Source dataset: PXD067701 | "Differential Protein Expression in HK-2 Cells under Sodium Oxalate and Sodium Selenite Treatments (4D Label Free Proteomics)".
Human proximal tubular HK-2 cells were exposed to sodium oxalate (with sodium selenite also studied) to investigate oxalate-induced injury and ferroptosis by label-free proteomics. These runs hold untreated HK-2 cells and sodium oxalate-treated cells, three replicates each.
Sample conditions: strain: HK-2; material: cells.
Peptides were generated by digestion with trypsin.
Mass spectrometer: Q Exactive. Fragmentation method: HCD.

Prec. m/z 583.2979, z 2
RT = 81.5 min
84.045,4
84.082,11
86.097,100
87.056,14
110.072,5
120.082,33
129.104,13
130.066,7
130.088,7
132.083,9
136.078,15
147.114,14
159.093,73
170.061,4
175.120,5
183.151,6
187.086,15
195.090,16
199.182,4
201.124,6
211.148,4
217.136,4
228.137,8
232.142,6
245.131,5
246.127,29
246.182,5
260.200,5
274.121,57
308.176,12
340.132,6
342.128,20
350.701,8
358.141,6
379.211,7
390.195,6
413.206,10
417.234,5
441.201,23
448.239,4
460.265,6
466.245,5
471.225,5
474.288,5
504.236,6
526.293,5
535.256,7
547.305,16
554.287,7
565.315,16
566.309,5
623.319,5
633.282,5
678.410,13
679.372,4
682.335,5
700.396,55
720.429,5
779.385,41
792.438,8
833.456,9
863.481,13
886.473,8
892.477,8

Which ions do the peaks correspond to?
y1 = 147.114, y4 = 535.256, y5 = 682.335, y6 = 779.385, y6²⁺ = 390.195, y7 = 892.477, b2 = 274.121, y1-H2O = 129.104, y1-NH3 = 130.088, b4-H2O = 466.245, a2 = 246.127, IP-CO internal = 183.151, IP internal = 211.148, PF-CO internal = 217.136, PF internal = 245.131, PFMQ internal = 504.236, Imm-E-H2O = 84.045, Imm-K-NH3 = 84.082, Imm-L/I = 86.097, Imm-F = 120.082, Imm-W = 159.093

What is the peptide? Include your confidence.
1. SWIPFMQEK [99%]

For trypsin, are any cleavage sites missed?
Missed cleavages: none.

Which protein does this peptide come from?
Protein O-GlcNAcase (OGA, O60502), residues 796 to 804.

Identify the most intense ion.
At m/z 86.097 the ion is Imm-L/I, which denotes the immonium ion of leucine or isoleucine.